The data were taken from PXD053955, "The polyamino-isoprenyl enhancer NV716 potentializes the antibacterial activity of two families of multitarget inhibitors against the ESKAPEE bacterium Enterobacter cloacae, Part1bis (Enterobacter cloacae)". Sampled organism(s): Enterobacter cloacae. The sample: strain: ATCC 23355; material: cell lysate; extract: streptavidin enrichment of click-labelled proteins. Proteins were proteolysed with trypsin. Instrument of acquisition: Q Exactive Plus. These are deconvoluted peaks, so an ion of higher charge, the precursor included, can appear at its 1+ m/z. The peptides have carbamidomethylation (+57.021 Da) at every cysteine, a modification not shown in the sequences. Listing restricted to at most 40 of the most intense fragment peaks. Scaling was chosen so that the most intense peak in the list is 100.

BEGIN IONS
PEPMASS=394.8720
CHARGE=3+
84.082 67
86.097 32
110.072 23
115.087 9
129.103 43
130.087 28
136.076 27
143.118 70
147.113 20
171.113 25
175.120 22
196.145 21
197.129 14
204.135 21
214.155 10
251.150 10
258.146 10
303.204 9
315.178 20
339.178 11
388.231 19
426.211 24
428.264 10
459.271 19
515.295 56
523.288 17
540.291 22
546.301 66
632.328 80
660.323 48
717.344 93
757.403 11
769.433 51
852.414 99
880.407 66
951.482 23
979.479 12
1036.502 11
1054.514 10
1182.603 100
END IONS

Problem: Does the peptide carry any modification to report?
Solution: Yes, specifically cyclisation to pyroglutamate on the N-terminus.

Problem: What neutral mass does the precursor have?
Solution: The m/z less the proton mass (1.00728), all multiplied by 3, is 1181.594 Da.

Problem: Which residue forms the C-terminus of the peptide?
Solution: Lysine [K].

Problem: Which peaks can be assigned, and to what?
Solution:
147.113 y1
204.135 y2
303.204 y3
523.288 y5
757.403 y7
426.211 b4
660.323 b6
717.344 b7
880.407 b8
979.479 b9
1036.502 b10
129.103 y1-18
130.087 y1-17
632.328 a6
852.414 a8
951.482 a9
1182.603 p
315.178 internal-TGR
84.082 imm(K-17)
110.072 imm(H)
136.076 imm(Y)

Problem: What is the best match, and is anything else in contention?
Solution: (-17.03)-QTGRPHGYVGK (prob. 0.99)

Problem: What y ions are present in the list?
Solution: y1, y2, y3, y5 and y7.

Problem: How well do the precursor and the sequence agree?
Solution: Calc. m/z 394.8720, error 0.0 ppm.

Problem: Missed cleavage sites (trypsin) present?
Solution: Missed cleavages: none.

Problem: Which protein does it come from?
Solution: Small ribosomal subunit protein uS14 (rpsN, A0A0M7J6J6), residues 66 to 76.